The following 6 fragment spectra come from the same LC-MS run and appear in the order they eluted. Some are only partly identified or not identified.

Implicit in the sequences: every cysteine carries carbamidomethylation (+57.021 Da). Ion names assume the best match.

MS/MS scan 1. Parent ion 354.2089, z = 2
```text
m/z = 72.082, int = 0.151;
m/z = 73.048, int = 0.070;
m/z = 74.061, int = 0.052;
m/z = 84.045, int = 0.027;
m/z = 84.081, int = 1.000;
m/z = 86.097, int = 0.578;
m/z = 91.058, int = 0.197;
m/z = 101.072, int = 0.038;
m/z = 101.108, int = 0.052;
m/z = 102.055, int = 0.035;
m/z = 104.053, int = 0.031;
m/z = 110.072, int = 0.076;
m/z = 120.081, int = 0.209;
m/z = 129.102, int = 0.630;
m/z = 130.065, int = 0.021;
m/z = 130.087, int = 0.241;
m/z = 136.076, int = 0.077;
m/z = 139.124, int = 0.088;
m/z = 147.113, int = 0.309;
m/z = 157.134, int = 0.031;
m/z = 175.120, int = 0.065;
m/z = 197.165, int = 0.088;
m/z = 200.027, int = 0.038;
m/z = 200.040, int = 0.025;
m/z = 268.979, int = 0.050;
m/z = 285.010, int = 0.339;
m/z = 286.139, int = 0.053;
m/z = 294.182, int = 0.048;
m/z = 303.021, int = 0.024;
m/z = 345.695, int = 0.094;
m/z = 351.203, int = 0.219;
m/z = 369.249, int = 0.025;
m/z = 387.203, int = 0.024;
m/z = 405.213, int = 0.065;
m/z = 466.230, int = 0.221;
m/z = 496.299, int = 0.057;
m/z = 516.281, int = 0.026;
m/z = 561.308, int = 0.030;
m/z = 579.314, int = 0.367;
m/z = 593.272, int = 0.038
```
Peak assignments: none made
Interpretation: no reliable match

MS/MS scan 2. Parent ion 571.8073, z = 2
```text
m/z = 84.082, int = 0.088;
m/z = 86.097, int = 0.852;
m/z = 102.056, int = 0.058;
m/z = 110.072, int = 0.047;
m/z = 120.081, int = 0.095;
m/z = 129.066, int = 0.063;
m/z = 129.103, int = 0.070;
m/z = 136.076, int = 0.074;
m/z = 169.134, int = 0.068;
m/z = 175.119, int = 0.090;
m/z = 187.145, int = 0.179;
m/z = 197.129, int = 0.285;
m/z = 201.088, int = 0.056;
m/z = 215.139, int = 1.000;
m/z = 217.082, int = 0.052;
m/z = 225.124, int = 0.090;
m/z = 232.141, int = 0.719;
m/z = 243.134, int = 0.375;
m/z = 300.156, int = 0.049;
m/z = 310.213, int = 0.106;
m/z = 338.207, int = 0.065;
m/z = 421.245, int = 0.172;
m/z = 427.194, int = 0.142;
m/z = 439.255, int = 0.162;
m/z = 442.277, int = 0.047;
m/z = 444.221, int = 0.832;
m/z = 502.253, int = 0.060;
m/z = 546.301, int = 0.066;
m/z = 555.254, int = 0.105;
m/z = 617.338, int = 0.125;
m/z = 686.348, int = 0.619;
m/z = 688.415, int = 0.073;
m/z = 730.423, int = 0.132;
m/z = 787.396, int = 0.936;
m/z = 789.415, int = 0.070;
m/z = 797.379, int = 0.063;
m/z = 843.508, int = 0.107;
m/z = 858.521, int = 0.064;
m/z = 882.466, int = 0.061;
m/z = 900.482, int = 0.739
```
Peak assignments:
y1+: 175.119
y6+: 686.348
b2+: 215.139
b2-H2O+: 197.129
b4-H2O+: 439.255
a2+: 187.145
L/I immonium: 86.097
E immonium: 102.056
Interpretation: TIEIPELGDR (45%)
Looks chimeric with: EAVILAGGLGSR [z=2] - b2+ 201.088, b3+ 300.156, y6+ 546.301, y7+ 617.338, y8+ 730.423, y9+ 843.508

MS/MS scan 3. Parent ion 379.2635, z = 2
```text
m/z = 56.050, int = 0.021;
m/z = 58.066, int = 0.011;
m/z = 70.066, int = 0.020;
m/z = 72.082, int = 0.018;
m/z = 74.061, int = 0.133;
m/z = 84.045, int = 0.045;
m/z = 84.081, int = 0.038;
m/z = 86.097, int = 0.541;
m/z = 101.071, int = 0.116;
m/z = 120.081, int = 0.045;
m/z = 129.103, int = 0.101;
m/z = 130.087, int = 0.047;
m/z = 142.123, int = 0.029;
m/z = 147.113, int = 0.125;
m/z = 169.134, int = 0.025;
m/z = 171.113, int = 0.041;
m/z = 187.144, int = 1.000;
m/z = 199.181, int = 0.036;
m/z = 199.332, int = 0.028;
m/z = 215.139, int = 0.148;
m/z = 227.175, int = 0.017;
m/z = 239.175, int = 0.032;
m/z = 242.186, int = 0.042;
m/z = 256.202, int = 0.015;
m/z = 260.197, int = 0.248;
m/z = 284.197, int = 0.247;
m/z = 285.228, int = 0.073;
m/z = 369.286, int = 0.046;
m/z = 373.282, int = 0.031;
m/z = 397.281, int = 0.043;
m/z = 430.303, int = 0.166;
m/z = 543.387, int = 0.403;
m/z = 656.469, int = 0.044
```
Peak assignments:
y1+: 147.113
y2+: 260.197
y3+: 373.282
y4+: 430.303
y5+: 543.387
y6+: 656.469
b2+: 215.139
y1-H2O+: 129.103
y1-NH3+: 130.087
y2-H2O+: 242.186
a1+: 74.061
a2+: 187.144
int. LG: 171.113
int. LL-CO: 199.181
int. LL: 227.175
int. LLG: 284.197
int. LLGI: 397.281
K-NH3 immonium: 84.081
L/I immonium: 86.097
Interpretation: TLLGILK (98%)
Theoretical neutral mass: 756.5109 Da; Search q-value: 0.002; Order not fixed by the main ion series: none

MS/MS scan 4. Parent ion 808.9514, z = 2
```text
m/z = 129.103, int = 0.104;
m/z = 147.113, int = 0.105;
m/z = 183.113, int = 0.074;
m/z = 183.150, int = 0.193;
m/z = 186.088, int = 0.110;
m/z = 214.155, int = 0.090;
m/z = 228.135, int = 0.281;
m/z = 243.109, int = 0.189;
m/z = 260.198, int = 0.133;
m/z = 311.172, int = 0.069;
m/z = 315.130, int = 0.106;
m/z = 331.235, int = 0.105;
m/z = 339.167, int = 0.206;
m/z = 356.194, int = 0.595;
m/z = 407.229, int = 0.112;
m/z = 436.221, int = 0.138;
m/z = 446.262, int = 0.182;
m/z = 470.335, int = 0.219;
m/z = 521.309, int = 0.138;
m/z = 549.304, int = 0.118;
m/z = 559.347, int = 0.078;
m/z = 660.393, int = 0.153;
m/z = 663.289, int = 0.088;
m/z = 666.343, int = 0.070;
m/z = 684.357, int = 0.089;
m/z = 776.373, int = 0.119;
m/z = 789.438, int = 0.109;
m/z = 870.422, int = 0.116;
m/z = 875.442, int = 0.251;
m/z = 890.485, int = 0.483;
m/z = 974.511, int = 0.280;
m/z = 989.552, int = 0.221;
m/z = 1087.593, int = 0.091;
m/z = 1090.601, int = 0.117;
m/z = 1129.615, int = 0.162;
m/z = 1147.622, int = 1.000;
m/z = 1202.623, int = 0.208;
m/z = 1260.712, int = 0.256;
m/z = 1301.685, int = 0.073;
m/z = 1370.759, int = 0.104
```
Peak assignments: none made
Interpretation: unknown
Part of the spectrum fits: LNQIGTVTETIDAIK [z=2] - y1+ 147.113, b2+ 228.135, y2+ 260.198, y3+ 331.235, b3+ 356.194, y4+ 446.262, y5+ 559.347, y6+ 660.393, y7+ 789.438, y8+ 890.485, y9+ 989.552, y10+ 1090.601, y11+ 1147.622, y12+ 1260.712

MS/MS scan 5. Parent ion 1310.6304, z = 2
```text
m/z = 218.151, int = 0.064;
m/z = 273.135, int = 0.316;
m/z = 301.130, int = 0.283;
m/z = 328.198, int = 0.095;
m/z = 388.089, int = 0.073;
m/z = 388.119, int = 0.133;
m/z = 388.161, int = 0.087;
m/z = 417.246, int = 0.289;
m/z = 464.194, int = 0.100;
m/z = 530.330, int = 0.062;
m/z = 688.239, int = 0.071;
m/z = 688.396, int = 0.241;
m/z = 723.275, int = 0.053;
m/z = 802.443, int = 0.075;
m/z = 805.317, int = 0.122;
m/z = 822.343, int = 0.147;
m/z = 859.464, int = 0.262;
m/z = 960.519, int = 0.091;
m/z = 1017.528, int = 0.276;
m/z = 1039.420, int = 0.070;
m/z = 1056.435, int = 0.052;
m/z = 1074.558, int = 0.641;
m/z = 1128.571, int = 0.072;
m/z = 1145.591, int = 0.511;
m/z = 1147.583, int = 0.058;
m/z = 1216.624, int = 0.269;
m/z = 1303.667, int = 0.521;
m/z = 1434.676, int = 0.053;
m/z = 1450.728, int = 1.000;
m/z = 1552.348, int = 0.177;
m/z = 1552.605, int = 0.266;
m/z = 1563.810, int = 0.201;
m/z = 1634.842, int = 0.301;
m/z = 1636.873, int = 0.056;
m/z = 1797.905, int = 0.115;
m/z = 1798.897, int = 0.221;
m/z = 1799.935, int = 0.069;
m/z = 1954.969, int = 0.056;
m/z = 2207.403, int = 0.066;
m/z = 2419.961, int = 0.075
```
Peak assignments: none made
Interpretation: no reliable match

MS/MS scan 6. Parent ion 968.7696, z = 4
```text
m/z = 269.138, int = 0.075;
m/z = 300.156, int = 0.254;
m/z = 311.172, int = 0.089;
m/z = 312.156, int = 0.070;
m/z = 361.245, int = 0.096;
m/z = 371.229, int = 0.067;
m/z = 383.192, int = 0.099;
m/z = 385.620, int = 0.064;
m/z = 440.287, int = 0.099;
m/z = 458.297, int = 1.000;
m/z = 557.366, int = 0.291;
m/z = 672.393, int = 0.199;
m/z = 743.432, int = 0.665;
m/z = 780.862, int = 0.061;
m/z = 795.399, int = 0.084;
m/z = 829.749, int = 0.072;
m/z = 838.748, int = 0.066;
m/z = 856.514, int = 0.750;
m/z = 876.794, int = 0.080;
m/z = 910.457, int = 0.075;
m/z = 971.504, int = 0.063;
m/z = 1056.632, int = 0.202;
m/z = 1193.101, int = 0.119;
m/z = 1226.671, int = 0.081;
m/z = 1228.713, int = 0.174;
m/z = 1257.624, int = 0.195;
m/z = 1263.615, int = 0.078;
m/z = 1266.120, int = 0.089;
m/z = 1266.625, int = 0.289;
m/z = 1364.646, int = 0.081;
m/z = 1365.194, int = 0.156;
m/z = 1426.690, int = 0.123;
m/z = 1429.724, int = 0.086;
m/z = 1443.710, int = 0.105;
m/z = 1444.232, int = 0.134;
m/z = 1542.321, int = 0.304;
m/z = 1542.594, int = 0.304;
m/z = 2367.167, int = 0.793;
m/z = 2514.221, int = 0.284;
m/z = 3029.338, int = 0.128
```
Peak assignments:
y3+: 361.245
y4+: 458.297
y5+: 557.366
y6+: 672.393
y7+: 743.432
y8+: 856.514
y10+: 1056.632
y12+: 1228.713
b22+++: 795.399
b23++: 1266.120
y4-H2O+: 440.287
b3-H2O+: 311.172
b3-NH3+: 312.156
b4-NH3+: 383.192
b22-NH3+: 2367.167
b23-NH3+: 2514.221
b23-NH3++: 1257.624
b27-NH3++: 1443.710
int. AVE: 300.156
Interpretation: QSIALAAVEHQDLETVQHEGLNFITASILADVPTIK (90%)
Theoretical neutral mass: 3871.0367 Da; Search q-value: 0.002; Order not fixed by the main ion series: Q1-N22, T25-A26, S27-I28, T34-K36

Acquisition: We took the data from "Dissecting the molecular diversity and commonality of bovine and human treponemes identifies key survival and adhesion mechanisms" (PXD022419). Enzyme: trypsin. For these measurements the instrument was Q Exactive.